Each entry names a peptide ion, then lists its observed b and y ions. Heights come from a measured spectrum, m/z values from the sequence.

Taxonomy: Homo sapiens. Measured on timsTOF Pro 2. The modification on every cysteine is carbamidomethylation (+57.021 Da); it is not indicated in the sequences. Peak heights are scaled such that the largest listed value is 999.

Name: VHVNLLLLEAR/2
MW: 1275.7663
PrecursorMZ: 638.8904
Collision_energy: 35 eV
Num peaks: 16
237.135 657 b2
246.156 517 y2
336.203 482 b3
375.199 639 y3
450.246 596 b4
488.283 456 y4
563.330 491 b5
601.367 570 y5
676.414 482 b6
714.451 535 y6
789.498 298 b7
827.535 526 y7
902.582 88 b8
941.578 999 y8
1040.646 421 y9
1102.662 88 b10

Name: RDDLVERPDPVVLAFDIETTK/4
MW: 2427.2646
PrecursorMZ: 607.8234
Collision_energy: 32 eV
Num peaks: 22
272.135 59 b2
349.208 166 y3
387.162 316 b3
427.219 241 y7 2+
478.251 55 y4
491.259 83 b8 2+
500.246 115 b4
519.279 225 y9 2+
548.773 663 b9 2+
591.335 115 y5
597.299 304 b10 2+
599.315 91 b5
646.833 999 b11 2+
696.367 735 b12 2+
706.362 639 y6
752.910 194 b13 2+
788.428 182 b14 2+
853.430 186 y7
919.476 194 b16 2+
924.467 134 y8
981.511 43 b8
1037.551 142 y9

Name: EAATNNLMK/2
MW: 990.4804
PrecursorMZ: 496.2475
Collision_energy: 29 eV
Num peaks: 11
278.153 795 y2
373.172 421 b4
391.237 231 y3
487.215 190 b5
505.280 442 y4
601.258 190 b6
619.323 999 y5
714.342 326 b7
720.371 625 y6
791.408 619 y7
862.445 462 y8

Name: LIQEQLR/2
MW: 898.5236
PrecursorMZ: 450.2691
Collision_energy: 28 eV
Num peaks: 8
227.175 305 b2
288.203 319 y2
355.234 284 b3
416.262 208 y3
545.304 638 y4
612.335 69 b5
673.363 999 y5
786.447 527 y6

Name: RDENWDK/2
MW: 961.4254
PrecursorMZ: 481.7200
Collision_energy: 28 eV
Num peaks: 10
262.140 127 y2
272.135 71 b2
401.178 342 b3
448.219 128 y3
515.221 999 b4
562.262 64 y4
691.305 160 y5
701.300 262 b5
806.332 59 y6
816.327 622 b6

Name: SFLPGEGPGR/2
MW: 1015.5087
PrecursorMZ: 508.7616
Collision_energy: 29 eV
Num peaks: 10
235.108 335 b2
329.193 247 y3
348.192 247 b3
386.215 269 y4
515.257 225 y5
572.279 291 y6
631.309 225 b6
669.331 999 y7
782.416 274 y8
842.404 230 b9

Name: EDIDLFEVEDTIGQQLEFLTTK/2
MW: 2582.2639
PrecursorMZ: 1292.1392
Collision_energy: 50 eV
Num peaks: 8
248.160 627 y2
349.208 999 y3
609.361 255 y5
733.340 568 b6
851.487 529 y7
862.383 470 b7
961.451 490 b8
1090.494 196 b9